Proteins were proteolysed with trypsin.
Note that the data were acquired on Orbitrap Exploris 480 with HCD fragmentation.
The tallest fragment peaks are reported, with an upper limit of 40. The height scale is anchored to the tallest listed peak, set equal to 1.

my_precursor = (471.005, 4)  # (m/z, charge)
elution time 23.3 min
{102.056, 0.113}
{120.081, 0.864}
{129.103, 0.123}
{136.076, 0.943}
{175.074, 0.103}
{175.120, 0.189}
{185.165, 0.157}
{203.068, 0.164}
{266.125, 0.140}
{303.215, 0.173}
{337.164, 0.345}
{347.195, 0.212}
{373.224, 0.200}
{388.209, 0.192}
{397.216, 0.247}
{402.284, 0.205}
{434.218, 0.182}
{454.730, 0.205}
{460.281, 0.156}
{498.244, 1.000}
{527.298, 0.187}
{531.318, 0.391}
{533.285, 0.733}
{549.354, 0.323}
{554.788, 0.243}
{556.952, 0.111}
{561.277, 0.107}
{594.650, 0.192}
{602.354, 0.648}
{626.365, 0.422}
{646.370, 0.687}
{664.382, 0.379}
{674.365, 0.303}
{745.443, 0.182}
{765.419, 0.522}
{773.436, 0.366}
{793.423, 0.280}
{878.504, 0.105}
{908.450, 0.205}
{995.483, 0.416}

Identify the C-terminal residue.
R (arginine).

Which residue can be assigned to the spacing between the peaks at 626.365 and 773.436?
Peak-to-peak difference 147.071; matches phenylalanine (F), residue mass 147.068.

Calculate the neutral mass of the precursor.
1879.991 Da; that is (m/z − 1.00728) times 4.

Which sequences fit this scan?
#1 VLREQFLSDEDFVKR, firm, 99%

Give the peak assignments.
y1 +R 175.120 | y2 +K 303.215 | y3 +V 402.284 | y4 +F 549.354 | y5 +D 664.382 | y6 +E 793.423 | y6²⁺ 397.216 | y7 +D 908.450 | y7²⁺ 454.730 | y8 +S 995.483 | y8²⁺ 498.244 | y9²⁺ +L 554.788 | y13³⁺ 556.952 | y14³⁺ +L 594.650 | b5 626.365 | b6 +F 773.436 | y5-H2O 646.370 | y6-H2O²⁺ 388.209 | a2 185.165 | a6 745.443 | internal-SD-CO 175.074 | internal-SD 203.068 | internal-LREQ 527.298 | internal-REQF 561.277 | imm(E) 102.056 | imm(F) 120.081
Probable second peptide in the scan: GHAAPVLYAALAEK/3 at m/z 470.93, with b3 266.125 | b4 337.164 | y3 347.195 | b5 434.218 | y4 460.281 | y5 531.318 | b6 533.285 | y6 602.354 | y7 765.419 | y8 878.504